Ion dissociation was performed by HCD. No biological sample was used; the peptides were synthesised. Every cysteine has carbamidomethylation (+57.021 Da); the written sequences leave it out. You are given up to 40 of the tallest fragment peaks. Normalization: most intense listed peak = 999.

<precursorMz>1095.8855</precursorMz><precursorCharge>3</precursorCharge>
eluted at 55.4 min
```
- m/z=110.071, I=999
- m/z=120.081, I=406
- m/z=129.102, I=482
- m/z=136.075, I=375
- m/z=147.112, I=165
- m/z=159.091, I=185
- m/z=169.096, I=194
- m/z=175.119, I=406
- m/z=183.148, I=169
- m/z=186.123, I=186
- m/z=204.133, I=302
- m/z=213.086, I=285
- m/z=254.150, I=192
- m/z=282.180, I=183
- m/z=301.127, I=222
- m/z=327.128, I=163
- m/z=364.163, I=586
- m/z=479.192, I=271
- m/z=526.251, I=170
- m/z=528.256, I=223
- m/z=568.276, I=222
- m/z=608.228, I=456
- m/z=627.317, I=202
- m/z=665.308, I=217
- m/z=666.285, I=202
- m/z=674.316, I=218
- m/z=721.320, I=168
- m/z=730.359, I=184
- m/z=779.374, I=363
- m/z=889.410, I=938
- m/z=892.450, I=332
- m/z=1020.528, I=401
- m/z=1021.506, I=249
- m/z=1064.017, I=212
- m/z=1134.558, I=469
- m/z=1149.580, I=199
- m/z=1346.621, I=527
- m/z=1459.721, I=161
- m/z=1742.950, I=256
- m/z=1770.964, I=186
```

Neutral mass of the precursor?
Multiplying (m/z − 1.00728) by 3 gives a neutral mass of 3284.635 Da.

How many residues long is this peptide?
27 residues long.

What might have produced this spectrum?
RCYWLLQNPDIVLVHYLNVPAIEDCGK
Match probability: 99%

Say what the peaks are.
{"imm(H)": 110.07, "y8": 889.41, "y3": 364.16, "b10": 1346.62, "y1-H2O": 129.10, "b8": 1134.56, "y5": 608.23, "b7": 1020.53, "imm(Y)": 136.08, "b5": 779.37, "b6": 892.45, "y2": 204.13, "int. PD": 213.09, "y4": 479.19, "a14": 1742.95, "int. HYLN": 528.26, "int. HY": 301.13, "b10-NH3^2+": 665.31, "b4": 666.29, "b18^2+": 1149.58, "int. PA": 169.10, "y2-H2O": 186.12, "b14": 1770.96, "imm(W)": 159.09, "b11^2+": 730.36, "int. PAI": 282.18, "int. PAIED": 526.25, "y6": 721.32, "y1": 147.11, "int. NPD": 327.13, "b11": 1459.72}